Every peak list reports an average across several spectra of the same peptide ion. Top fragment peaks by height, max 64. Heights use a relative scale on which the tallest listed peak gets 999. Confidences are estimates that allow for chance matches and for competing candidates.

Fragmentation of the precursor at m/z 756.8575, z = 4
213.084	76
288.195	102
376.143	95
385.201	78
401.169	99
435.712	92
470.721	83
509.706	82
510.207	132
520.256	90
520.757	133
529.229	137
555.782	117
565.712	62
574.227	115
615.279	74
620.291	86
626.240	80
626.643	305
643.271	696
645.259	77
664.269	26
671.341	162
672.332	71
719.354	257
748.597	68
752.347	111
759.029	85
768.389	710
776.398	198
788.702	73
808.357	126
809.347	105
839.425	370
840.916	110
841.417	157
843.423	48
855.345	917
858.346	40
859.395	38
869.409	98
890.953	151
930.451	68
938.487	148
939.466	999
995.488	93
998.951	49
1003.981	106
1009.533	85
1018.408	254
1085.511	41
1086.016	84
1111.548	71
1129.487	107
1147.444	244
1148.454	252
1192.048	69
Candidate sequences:
- REDQNPDYEPTELGSFHAVAPPGNDLR: very strong, 99%
Modifications: none
Calculated monoisotopic mass: 3023.4009 Da
Intensity explained: 72%
Cleavages seen: 13 of 26
Order not shown by the fragments: R1-D3, P6-D7, P10-L13, G14-H17, P22-D25, L26-R27
Fragment assignments: 288.195 [y2], 671.341 [y6], 768.389 [y7], 839.425 [y8], 938.487 [y9], 1009.533 [y10], 719.354 [y14^2+], 939.466 [y18^2+], 626.643 [y18^3+], 1003.981 [y19^2+], 1085.511 [y20^2+], 401.169 [b3], 529.229 [b4], 643.271 [b5], 855.345 [b7], 1018.408 [b8], 509.706 [b8^2+], 1147.444 [b9], 574.227 [b9^2+], 930.451 [y18-H2O^2+], 626.240 [b5-NH3], 565.712 [b9-NH3^2+], 664.269 [b11-H2O^2+], 615.279 [a5], 752.347 [prec-H2O^4+], 213.084 [internal PD], 376.143 [internal PDY], 1086.016 [y20^2+ iso1], 1148.454 [b9 iso1]

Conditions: The specimen is from Zea mays. Fragmentation = CID.